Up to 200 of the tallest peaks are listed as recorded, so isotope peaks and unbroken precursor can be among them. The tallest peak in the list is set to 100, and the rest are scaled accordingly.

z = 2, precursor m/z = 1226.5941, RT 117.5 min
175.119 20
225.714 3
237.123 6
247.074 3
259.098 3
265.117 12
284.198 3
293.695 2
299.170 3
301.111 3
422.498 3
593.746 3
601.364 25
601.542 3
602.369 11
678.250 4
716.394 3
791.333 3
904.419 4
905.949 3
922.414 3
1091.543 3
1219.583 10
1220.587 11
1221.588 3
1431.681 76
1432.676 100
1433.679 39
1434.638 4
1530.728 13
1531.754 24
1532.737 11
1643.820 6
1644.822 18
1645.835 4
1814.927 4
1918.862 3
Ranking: {"TYMDQGLLVPDELTC(cam)DLVVDR": 0.90}
Modifications: carbamidomethylation on C15
Molecular formula: C105H170N26O37S2
Monoisotopic mass: 2451.1662 Da
Bonds covered: 8 of 20
Measured neutral mass: 2451.174 Da
Identified fragments:
175.119  y1
601.364  y5
716.394  y6
1219.583  y10
1431.681  y12
1530.728  y13
1643.820  y14
265.117  b2
922.414  b8
678.250  b6-18
791.333  b7-18
904.419  b8-18
237.123  a2
247.074  internal-MD
284.198  internal-GLL
299.170  internal-QGL
301.111  internal-DQG
602.369  y5 13C
1220.587  y10 13C
1221.588  y10 13C2
1432.676  y12 13C
1433.679  y12 13C2

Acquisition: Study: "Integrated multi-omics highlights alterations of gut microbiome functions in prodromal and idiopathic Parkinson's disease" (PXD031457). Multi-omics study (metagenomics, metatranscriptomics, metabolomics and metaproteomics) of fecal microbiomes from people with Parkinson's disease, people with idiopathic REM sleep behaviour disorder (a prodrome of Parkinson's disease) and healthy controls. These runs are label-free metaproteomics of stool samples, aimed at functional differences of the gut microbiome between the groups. Recorded for this sample: organism: human gut metagenome; material: feces; clinical group: idiopathic REM sleep behaviour disorder. The digesting enzyme was trypsin. MS/MS acquired on Q Exactive HF.